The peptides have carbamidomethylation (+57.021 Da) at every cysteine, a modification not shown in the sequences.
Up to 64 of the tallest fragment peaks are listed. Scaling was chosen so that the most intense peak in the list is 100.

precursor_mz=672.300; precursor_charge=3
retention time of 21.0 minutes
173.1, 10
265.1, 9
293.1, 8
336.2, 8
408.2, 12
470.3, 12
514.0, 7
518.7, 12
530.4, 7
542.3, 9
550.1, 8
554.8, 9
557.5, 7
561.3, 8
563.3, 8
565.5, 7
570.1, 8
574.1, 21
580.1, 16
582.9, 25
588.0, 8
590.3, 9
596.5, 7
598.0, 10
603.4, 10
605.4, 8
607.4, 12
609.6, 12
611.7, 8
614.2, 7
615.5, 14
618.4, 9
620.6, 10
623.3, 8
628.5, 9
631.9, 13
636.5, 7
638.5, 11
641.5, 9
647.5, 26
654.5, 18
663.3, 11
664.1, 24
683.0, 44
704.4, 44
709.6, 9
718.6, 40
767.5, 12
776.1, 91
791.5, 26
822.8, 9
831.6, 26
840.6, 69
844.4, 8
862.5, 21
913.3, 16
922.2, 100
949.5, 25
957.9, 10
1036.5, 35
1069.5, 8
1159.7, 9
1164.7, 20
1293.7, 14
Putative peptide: TAYEDAAEQSSASPHSHAR [99%]
Monoisotopic mass: 2013.8777 Da
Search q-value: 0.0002
Order not shown by the fragments: T1-A2, S16-R19
Fragment ions:
922.2	y17++
776.1	y15++
840.6	y16++
704.4	y6
683.0	y13++
718.6	y14++
1036.5	y10
791.5	y7
831.6	y16-H2O++
647.5	y12++ or b13-H2O++
582.9	y11++
949.5	y9
862.5	y8
1164.7	y11
1293.7	y12
470.3	y4
518.7	y10++
607.4	y5
638.5	y12-H2O++
173.1	b2
709.6	y14-H2O++
844.4	y8-H2O
623.3	a6
336.2	b3

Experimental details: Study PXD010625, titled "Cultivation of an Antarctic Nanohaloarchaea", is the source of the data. Sample details: run type: fraction series; organism: Candidatus Nanohaloarchaeum antarcticus with Halorubrum lacusprofundi (enrichment co-culture); material: cells (whole cell protein extract); extract: SDS-PAGE gel slice, in-gel trypsin digest; fraction: gel slice 95-175 kDa. Enzyme used for proteolysis: trypsin. Data were collected on Orbitrap Fusion Lumos. Fragments were measured at unit resolution, so match them within 0.5 m/z.